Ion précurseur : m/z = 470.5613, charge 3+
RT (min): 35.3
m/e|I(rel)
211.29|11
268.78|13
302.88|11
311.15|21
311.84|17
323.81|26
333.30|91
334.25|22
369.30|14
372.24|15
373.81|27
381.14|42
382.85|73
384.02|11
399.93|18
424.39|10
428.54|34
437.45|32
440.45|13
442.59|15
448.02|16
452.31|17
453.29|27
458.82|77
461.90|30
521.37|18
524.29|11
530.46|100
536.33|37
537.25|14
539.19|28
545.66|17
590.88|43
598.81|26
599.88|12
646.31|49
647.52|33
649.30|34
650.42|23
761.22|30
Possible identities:
#1 VIHADLDTN(-17.03)DWK (moderate, 75%)
Precursor neutral mass: 1408.662 Da
Peaks accounted for: {"b4^2": 211.29, "b5^2": 268.78, "y5^2": 323.81, "y2": 333.30, "b7-H2O^2": 373.81, "y6^2": 381.14, "b7^2": 382.85, "b8-H2O^2": 424.39, "b10-H2O^2 or y9^2": 530.46, "b5": 536.33, "b5 13C": 537.25, "b10^2": 539.19, "y5": 646.31, "b6": 649.30, "y6": 761.22}

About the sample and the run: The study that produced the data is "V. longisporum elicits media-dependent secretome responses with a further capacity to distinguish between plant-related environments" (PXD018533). The specimen is from Verticillium longisporum. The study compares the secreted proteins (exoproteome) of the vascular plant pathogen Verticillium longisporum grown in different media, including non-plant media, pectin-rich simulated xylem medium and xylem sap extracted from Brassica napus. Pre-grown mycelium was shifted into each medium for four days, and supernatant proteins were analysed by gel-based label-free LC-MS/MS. Sample details: strain: Vl43; material: culture supernatant (exoproteome); medium: simulated xylem medium; time: 4 days in test medium after 4 days pre-culture. Digestion of the proteins employed trypsin. Instrument = LTQ Orbitrap Velos; fragmentation = CID. Fragments were measured at unit resolution, so match them within 0.5 m/z.